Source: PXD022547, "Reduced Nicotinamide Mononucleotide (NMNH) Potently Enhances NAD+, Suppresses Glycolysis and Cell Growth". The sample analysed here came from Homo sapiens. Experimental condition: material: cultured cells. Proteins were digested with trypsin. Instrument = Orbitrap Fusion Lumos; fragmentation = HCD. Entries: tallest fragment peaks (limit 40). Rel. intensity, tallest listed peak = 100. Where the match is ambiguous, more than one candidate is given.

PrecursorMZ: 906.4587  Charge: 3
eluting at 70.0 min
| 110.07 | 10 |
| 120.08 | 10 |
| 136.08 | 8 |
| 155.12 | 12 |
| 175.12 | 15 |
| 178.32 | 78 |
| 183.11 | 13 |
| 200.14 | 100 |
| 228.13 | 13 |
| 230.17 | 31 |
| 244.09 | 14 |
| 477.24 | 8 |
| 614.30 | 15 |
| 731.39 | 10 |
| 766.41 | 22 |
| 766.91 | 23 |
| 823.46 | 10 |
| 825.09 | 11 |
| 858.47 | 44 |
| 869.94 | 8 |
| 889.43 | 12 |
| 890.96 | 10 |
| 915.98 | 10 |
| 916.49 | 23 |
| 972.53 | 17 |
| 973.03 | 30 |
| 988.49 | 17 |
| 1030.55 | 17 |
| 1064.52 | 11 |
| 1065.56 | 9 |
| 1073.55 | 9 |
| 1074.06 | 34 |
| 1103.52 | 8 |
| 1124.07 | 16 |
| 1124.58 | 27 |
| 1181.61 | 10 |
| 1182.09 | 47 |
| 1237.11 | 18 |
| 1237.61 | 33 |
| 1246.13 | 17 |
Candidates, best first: {"NIQDTSDLDAIAK[TMT6plex]DVFQHSQSR": "secure, 99%"}
Calculated monoisotopic mass: 2716.3619 Da
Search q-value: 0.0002
From protein: Constitutive coactivator of PPAR-gamma-like protein 1 (FAM120A, Q9NZB2)
Location: 292-313
Species: Homo sapiens
Order not fixed by the main ion series: N1-I2, S6-D7, A10-I11, A12-K13, F16-Q17, S19-S21
Peak assignments: 200.14 is a2 | 858.47 is y13 2+ | 1237.61 is y20-NH3 2+ isotope | 230.17 is whole tag | 973.03 is y15 2+ isotope | 1124.58 is y18 2+ isotope | 766.91 is y11 2+ isotope | 766.41 is y11 2+ | 1237.11 is y20-NH3 2+ | 988.49 is y8 | 972.53 is y15 2+ | 1124.07 is y18 2+ | 614.30 is y5 | 175.12 is y1 | 244.09 is QD internal | 228.13 is b2 | 889.43 is y7 | 110.07 is immonium H | 120.08 is immonium F | 915.98 is y14 2+ | 1181.61 is y19 2+ | 1073.55 is y17 2+ | 477.24 is y4 | 1103.52 is y9